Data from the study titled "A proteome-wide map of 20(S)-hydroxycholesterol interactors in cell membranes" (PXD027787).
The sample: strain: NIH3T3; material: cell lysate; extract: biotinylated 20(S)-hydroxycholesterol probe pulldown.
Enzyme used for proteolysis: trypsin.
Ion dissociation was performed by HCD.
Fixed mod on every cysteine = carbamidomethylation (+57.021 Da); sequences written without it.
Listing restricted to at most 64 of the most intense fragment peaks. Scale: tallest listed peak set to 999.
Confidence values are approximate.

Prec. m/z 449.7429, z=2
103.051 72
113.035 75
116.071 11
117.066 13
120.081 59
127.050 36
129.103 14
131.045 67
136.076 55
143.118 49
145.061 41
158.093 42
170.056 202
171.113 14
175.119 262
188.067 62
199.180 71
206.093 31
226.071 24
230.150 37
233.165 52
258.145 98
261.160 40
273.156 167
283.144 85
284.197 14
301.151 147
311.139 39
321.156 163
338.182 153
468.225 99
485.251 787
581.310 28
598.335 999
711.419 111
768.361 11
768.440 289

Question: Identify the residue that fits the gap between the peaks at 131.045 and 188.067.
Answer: The gap amounts to 57.022; the matching residue is glycine (G) at residue mass 57.021.

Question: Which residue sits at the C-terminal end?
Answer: Arginine [R].

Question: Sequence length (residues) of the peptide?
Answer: Its length is 7 residues.

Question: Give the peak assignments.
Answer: a1 at 103.051, Imm-F at 120.081, b1 at 131.045, Imm-Y at 136.076, internal-GL-CO at 143.118, y1-NH3 at 158.093, b2-H2O at 170.056, internal-GL at 171.113, y1 at 175.119, b2 at 188.067, internal-IF-CO at 233.165, internal-IF at 261.160, a3 at 273.156, internal-FY-CO at 283.144, internal-GLI at 284.197, b3 at 301.151, internal-FY at 311.139, y2-NH3 at 321.156, y2 at 338.182, y3-NH3 at 468.225, y3 at 485.251, y4-NH3 at 581.310, y4 at 598.335, y5 at 711.419, y6 at 768.440

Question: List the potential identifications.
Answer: [+43.0058]-SGLIFYR, probability 0.90

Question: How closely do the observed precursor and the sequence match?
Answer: A theoretical m/z of 449.7427 puts the error at +0.4 ppm.

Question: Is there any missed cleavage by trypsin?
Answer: No missed cleavages.

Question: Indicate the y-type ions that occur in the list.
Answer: y1, y2, y3, y4, y5 and y6.

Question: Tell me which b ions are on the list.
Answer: b1, b2 and b3.